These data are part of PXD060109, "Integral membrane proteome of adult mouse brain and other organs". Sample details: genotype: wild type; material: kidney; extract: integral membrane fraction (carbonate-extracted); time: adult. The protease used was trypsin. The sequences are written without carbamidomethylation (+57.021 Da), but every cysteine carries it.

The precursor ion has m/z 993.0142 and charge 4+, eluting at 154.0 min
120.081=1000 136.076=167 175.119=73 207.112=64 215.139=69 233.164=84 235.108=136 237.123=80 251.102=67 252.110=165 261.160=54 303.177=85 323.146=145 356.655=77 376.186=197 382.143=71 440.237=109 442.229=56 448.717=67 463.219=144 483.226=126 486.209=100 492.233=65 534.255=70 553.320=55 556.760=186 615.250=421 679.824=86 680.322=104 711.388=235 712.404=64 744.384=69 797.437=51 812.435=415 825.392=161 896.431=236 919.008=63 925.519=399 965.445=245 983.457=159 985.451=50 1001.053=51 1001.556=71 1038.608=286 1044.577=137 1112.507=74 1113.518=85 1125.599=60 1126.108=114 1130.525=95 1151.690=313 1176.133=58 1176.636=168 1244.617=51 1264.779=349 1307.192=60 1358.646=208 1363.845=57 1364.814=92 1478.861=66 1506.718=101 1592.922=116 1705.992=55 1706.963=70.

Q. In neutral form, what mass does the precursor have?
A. 3968.028 Da, the result of (m/z minus 1.00728) times 4.

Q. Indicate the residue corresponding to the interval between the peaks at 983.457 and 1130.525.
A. Gap: 147.068 | Match: phenylalanine (F) | Residue mass: 147.068

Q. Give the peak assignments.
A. y1 175.119; y2 303.177; y3 440.237; y4 553.320; y6 711.388; y7 812.435; y8 925.519; y9 1038.608; y10 1151.690; y11 1264.779; y12 1363.845; y14 1592.922; y15 1705.992; y16(2+) 919.008; y19(2+) 1125.599; y20(2+) 1176.133; b2 252.110; b3 323.146; b4 486.209; b5 615.250; b6(2+) 356.655; b7 825.392; b8 896.431; b8(2+) 448.717; b9 983.457; b9(2+) 492.233; b10 1130.525; b12 1358.646; b12(2+) 679.824; b9-H2O 965.445; b9-H2O(2+) 483.226; b10-H2O 1112.507; b10-H2O(2+) 556.760; int(AY-CO) 207.112; int(IT) 215.139; int(FL-CO) 233.164; int(AY) 235.108; int(YS) 251.102; int(FL) 261.160; int(FLD) 376.186; int(SYM) 382.143; int(IDNV) 442.229; int(SFLD) 463.219; imm F 120.081; imm Y 136.076; b12(2+) 13C 680.322; b10-H2O 13C 1113.518; y19(2+) 13C 1126.108

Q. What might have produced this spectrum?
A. NHAYEPLASFLDFITYSYMIDNVILLITGTLHQR, 0.99